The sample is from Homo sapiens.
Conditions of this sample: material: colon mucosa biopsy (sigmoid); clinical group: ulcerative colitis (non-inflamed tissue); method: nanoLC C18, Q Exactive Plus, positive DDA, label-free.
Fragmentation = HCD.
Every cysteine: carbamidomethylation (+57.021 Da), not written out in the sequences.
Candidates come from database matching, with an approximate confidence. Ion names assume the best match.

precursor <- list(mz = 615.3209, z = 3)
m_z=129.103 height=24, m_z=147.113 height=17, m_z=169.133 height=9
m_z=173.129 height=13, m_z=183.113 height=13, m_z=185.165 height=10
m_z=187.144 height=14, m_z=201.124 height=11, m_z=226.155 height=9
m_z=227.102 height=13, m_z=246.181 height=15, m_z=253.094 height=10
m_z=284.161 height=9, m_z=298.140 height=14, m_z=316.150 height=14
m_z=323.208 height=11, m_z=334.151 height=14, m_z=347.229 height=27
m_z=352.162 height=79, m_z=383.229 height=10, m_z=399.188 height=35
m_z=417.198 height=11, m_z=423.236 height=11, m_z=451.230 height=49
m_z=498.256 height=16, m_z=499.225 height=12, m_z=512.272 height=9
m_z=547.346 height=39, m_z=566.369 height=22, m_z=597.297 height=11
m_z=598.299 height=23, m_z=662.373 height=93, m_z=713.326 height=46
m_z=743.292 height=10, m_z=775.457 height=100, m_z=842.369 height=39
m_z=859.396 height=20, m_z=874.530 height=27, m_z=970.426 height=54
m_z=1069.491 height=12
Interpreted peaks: {"y1": 147.11, "y2": 246.18, "y3": 347.23, "y5": 547.35, "y6": 662.37, "y7": 775.46, "y8": 874.53, "b3": 352.16, "b4": 451.23, "b5": 598.30, "b6": 713.33, "b7": 842.37, "b8": 970.43, "b9": 1069.49, "y1-H2O": 129.10, "b3-H2O": 334.15, "a4": 423.24, "internal SL-CO": 173.13, "internal SL-H2O": 183.11, "internal SL": 201.12, "internal DH": 253.09, "internal IDS-H2O": 298.14, "internal IDS": 316.15, "internal DSLT": 417.20}
Peptide call: VDHVFDEQVIDSLTVK (0.99)
Elemental formula: C82H130N20O28
Mass error: +2.5 ppm
Bond coverage: 12 of 15
From protein: Dolichyl-diphosphooligosaccharide--protein glycosyltransferase subunit 1 (RPN1, P04843)
Position in protein: 356-371
Organism: Homo sapiens
Neutral mass: 1842.941 Da
Order not shown by the fragments: V1-H3, S12-L13